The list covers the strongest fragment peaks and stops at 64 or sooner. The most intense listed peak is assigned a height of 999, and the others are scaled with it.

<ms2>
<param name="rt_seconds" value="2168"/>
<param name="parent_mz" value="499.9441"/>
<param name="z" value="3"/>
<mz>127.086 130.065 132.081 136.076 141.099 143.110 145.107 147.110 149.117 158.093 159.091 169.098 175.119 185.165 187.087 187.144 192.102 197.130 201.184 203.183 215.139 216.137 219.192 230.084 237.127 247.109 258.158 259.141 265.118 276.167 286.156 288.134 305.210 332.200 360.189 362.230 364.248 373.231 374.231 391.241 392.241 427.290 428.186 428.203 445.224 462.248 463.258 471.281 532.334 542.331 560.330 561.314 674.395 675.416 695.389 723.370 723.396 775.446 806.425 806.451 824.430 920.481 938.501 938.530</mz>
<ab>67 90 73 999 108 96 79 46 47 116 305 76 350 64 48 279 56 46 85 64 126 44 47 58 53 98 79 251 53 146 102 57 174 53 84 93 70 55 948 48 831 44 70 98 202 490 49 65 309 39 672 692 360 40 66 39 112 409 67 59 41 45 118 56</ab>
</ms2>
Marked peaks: 136.08: Imm-Y; 158.09: y(1)-NH3; 159.09: Imm-W; 169.10: PA internal; 175.12: y(1); 187.14: TL-CO internal; 197.13: TL-H2O internal; 215.14: TL internal; 247.11: YT-H2O internal; 258.16: y(2)-H2O; 259.14: y(2)-NH3; 265.12: YT internal; 276.17: y(2); 286.16: VW internal; 288.13: WT internal; 305.21: whole tag; 364.25: a(1); 392.24: b(1); 445.22: y(3)-NH3; 462.25: y(3); 471.28: b(2)-H2O; 532.33: a(3); 542.33: b(3)-H2O; 560.33: b(3); 561.31: y(4); 674.40: y(5); 723.40: b(4); 775.45: y(6); 806.43: b(5)-H2O; 824.43: b(5); 920.48: y(7)-H2O; 938.50: y(7)
Sequences that fit:
1. [+304.2054]-SPAYTLVWTR, probability 0.99
Modifications: an iTRAQ 8-plex tag on the N-terminus | Chemical formula: C63[13C]7H108N17[15N]O18 | Calculated mass: 1496.8294 Da | Bonds covered: 8 of 9 | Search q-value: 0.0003 | Protein: Heparan sulfate proteoglycan 2 (HSPG2, A0ABI8AJX6) | Residues: 1816-1825

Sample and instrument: The sample originates from Felis catus. Sample conditions: time: 7 days post-infection. Protein cleavage by trypsin. Source instrument: TripleTOF 5600.